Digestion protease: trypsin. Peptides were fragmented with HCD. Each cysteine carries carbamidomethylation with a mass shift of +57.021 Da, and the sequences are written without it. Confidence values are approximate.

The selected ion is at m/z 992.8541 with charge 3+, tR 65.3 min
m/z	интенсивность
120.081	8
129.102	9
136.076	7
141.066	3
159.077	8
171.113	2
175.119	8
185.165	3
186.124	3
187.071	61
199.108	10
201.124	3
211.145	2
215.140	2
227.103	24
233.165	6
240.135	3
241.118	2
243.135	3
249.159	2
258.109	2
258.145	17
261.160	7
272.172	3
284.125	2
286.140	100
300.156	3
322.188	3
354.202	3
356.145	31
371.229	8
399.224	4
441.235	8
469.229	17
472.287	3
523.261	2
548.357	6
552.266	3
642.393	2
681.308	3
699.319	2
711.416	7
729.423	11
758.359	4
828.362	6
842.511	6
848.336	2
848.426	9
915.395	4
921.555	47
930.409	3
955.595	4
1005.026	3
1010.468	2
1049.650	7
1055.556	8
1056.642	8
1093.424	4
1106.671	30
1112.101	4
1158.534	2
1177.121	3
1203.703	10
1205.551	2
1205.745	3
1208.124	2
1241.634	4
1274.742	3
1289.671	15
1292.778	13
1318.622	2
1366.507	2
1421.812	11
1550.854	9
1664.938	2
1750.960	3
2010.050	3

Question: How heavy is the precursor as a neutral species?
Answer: Take the m/z, subtract 1.00728, multiply what remains by 3, and you get 2975.540 Da.

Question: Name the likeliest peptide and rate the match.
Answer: GEVLPEEITEESLEESVGKPLYLIFR
Certainty: 0.99

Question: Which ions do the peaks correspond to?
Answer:
  120.081 imm. F
  136.076 imm. Y
  159.077 a2
  175.119 y1
  186.124 GK internal
  187.071 b2
  199.108 PE-CO internal
  201.124 SL internal
  211.145 LP internal
  215.140 IT internal
  227.103 PE internal
  233.165 IF-CO internal
  243.135 EI internal
  258.145 a3
  261.160 IF internal
  286.140 b3
  322.188 y2
  356.145 PEE internal
  371.229 a4
  399.224 b4
  469.229 LPEE internal
  548.357 y4
  699.319 PEEITE internal
  711.416 y5
  921.555 y7
  1005.026 y17++
  1049.650 y8
  1055.556 y18++
  1106.671 y9
  1112.101 y19++
  1205.745 y10
  1289.671 y22++
  1292.778 y11
  1421.812 y12
  1550.854 y13
  1750.960 y15

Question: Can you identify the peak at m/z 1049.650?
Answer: The annotation at m/z 1049.650 is y8, which stands for the last 8 residues (KPLYLIFR), charge 1+.

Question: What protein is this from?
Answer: Integrator complex subunit 3 (INTS3, Q68E01, Homo sapiens), residues 633 to 658.